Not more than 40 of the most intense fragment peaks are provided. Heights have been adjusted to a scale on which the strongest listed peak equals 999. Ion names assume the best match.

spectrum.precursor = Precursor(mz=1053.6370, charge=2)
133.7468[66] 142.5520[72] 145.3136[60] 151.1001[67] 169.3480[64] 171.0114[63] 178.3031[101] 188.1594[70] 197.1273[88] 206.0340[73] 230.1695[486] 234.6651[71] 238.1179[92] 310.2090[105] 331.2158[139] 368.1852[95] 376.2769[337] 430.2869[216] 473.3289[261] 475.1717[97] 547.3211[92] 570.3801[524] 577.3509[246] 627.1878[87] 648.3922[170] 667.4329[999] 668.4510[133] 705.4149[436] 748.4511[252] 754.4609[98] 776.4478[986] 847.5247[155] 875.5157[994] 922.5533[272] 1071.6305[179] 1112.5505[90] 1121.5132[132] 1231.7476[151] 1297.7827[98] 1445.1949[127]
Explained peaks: 667.4329: y4+ | 875.5157: b7+ | 776.4478: b6+ | 570.3801: y3+ | 230.1695: intact tag | 705.4149: b5+ | 376.2769: y1+ | 922.5533: y7+ | 473.3289: y2+ | 748.4511: a6+ | 577.3509: b3+ | 430.2869: b2+ | 1071.6305: b9+ | 648.3922: b4+ | 847.5247: a7+ | 1231.7476: y10+ | 331.2158: b1+ | 310.2090: internal PVL | 754.4609: y5+ | 197.1273: internal VP
Top hit: [TMT6plex]-TVFAGAVPVLPASPPPK[TMT6plex] (secure)
Modifications: a TMT 6/10/11-plex tag on the N-terminus and a TMT 6/10/11-plex tag on K17 | Calculated monoisotopic mass: 2105.2654 Da | Precursor mass error: -2.8 ppm | Bond coverage: 14 of 16 | Protein: Epidermal growth factor receptor substrate 15-like 1 (Eps15l1, Q60902) | Residues: 217-233 | Protein's organism: Mus musculus | Precursor neutral mass: 2105.259 Da

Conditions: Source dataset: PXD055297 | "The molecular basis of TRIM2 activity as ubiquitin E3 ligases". Organisms in this study: Homo sapiens and Mus musculus. Recorded for this sample: method: TMT isobaric labelling, high pH reversed-phase fractionation, nanoLC-MS/MS DDA; fraction: fraction 7. Digestion of the proteins employed trypsin. Note that fragmentation was by HCD.